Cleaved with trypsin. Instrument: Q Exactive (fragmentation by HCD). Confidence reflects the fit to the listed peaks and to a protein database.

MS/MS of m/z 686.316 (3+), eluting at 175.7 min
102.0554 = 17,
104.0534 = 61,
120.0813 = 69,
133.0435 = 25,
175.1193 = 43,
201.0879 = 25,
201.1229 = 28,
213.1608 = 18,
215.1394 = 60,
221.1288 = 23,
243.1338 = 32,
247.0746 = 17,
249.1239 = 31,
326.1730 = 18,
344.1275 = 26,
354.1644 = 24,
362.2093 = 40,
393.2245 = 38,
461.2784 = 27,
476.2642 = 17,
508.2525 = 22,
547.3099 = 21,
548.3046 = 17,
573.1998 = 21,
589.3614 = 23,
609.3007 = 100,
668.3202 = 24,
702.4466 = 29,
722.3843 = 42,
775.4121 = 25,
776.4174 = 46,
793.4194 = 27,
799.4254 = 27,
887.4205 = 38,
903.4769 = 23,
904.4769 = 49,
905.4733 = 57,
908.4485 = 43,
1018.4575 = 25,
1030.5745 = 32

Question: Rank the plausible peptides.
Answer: FPDLVADEMMDAITDFAR (confidence 99%)

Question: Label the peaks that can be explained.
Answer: y5 (609.3007), F immonium (120.0813), M immonium (104.0534), internal IT (215.1394), y8 (908.4485), y1 (175.1193), y6 (722.3843), y3 (393.2245), b8 (887.4205), y7 (793.4194), y7-H2O (775.4121), b9 (1018.4575), y4 (508.2525), internal LV (213.1608), internal PDL (326.1730), internal MD (247.0746), E immonium (102.0554)

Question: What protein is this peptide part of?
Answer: Poly [ADP-ribose] polymerase (A0A8V0ZUP5, Gallus gallus), residues 1425 to 1442.

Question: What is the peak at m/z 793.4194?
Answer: m/z: 793.4194 | Ion: y7 | Description: the last 7 residues (AITDFAR), charge 1+